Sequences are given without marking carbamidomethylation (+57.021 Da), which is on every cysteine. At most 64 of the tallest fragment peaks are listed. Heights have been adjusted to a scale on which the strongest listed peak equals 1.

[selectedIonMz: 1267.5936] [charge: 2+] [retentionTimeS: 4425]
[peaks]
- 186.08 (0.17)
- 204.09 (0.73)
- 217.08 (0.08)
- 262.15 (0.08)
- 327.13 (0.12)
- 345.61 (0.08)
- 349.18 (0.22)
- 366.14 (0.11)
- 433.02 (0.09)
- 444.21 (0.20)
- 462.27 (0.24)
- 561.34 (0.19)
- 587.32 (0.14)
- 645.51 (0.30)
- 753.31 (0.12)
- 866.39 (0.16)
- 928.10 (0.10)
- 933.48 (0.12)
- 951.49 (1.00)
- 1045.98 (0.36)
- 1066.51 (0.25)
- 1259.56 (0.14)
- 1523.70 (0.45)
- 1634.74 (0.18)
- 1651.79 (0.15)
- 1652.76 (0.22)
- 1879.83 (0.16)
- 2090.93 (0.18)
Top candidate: TDLNPDNLQGGDDLDP(ox)NYVLSSR
Confidence: 40%
Other candidates: something else (prob. 60%)
Neutral mass: 2533.173 Da
Annotated peaks: {"217.08": "b2", "262.15": "y2", "349.18": "y3", "444.21": "b4", "462.27": "y4", "561.34": "y5", "753.31": "b7-NH3", "866.39": "b8-NH3", "933.48": "y8-H2O", "951.49": "y8", "1045.98": "y19(2+)", "1066.51": "y9", "1523.70": "y14", "1634.74": "y15-NH3"}

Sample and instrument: The sample derives from Mus musculus. Experimental condition: material: brain tryptic digest; dose: 100 ng peptide injected. The proteins underwent trypsin digestion. Peptides were fragmented with HCD and the spectra were recorded on Q Exactive.